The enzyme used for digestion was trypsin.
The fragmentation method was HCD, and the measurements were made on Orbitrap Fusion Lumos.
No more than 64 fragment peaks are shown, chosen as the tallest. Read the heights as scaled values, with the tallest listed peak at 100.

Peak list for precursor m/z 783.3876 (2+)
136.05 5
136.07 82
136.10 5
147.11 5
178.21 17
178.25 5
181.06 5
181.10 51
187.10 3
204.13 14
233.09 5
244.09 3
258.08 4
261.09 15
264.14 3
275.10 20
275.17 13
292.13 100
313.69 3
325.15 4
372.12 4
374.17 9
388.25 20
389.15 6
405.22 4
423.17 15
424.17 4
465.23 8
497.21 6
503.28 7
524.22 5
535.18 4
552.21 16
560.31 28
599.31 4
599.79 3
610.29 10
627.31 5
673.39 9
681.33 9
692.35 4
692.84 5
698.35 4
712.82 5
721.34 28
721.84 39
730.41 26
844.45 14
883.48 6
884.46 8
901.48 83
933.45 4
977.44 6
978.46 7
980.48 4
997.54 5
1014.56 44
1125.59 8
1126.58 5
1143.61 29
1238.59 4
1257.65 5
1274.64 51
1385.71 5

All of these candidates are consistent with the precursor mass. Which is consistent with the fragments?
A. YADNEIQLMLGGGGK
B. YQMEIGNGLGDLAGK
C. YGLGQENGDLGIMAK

YQMEIGNGLGDLAGK (B). The b and y ions that match come to 2 for A, 16 for B and 1 for C.

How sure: confident, 99%
Assigned peaks:
136.07,Imm-Y
147.11,y1
204.13,y2
261.09,int. ME
264.14,a2
275.10,b2-NH3
275.17,y3
292.13,b2
374.17,int. MEI
388.25,y4
423.17,b3
503.28,y5
524.22,a4
535.18,b4-NH3
552.21,b4
560.31,y6
673.39,y7
692.84,y14-H2O^2+
730.41,y8
844.45,y9
883.48,y10-H2O
884.46,y10-NH3
901.48,y10
997.54,y11-NH3
1014.56,y11
1125.59,y12-H2O
1126.58,y12-NH3
1143.61,y12
1274.64,y13